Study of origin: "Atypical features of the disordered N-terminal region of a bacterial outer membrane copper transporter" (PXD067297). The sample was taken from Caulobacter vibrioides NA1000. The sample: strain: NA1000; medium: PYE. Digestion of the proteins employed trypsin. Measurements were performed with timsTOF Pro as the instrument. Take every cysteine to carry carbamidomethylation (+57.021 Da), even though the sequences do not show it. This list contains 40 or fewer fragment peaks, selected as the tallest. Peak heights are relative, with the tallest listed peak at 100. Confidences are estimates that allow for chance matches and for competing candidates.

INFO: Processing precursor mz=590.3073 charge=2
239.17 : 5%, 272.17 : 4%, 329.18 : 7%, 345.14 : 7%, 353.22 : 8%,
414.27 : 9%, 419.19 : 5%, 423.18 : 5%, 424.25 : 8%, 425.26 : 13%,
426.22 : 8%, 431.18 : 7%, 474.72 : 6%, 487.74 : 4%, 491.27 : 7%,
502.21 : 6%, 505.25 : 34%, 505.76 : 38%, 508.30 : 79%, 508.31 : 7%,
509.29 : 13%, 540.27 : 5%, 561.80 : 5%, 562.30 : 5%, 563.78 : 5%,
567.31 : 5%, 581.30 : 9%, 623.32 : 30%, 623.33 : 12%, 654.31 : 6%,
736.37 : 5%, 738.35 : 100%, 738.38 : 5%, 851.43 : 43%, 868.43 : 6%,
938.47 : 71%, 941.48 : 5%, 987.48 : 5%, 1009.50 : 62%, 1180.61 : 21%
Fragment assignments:
* 508.30 = y4
* 623.33 = y5
* 738.35 = y6
* 851.43 = y7
* 426.22 = y7^2
* 938.47 = y8
* 1009.50 = y9
* 505.25 = y9^2
* 561.80 = y10^2
* 329.18 = b4
* 868.43 = b9
* 491.27 = y4-17
* 424.25 = b5-18
* 654.31 = b7-18
* 987.48 = b10-18
* 581.30 = p-18^2
* 505.76 = y9^2+i
* 562.30 = y10^2+i
Top candidate: GLASLDDPVHR
Estimated confidence: 0.99
Modified residues: none | Share of listed intensity explained: 74% | Bonds covered: 8 of 10 | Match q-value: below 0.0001 | Organism: Caulobacter vibrioides | Termini: one end was not made by the enzyme